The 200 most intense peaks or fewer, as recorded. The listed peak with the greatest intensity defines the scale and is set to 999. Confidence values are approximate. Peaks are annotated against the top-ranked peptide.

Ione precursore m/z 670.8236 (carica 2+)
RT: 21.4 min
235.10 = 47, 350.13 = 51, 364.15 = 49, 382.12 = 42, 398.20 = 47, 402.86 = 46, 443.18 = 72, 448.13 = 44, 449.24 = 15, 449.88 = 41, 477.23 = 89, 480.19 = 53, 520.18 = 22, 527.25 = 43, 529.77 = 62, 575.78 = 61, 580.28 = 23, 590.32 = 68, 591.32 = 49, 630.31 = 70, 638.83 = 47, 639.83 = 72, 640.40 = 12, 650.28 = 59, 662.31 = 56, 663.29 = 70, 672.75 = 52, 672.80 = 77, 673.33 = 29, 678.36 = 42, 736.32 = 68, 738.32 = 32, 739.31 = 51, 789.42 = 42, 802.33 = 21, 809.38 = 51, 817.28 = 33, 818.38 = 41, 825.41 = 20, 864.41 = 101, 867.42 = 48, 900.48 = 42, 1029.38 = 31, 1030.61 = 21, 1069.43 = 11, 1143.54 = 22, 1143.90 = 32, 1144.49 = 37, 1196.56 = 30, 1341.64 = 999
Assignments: y6 = 736.32, y7 = 864.41, b3 = 364.15, b4 = 477.23, a4 = 449.24, precursor-CH4SO^2 = 638.83, precursor-NH3^2 = 662.31
Peptide: FDTIKPSEEM[Oxidation]K, probability 90%
Elemental formula: C58H93N13O21S; Theoretical neutral mass: 1339.6330 Da; Mass error: -0.2 ppm; Explained intensity: 13%; Protein: TonB-dependent receptor (CCNA_02048, A0A0H3C9P0); Residues: 165-175; Species: Caulobacter vibrioides

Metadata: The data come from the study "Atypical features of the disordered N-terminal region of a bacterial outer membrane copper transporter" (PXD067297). The sample material stems from Caulobacter vibrioides NA1000. The sample: strain: NA1000; medium: PYE. Proteins were subjected to digestion with trypsin. Measurements were performed with timsTOF Pro as the instrument.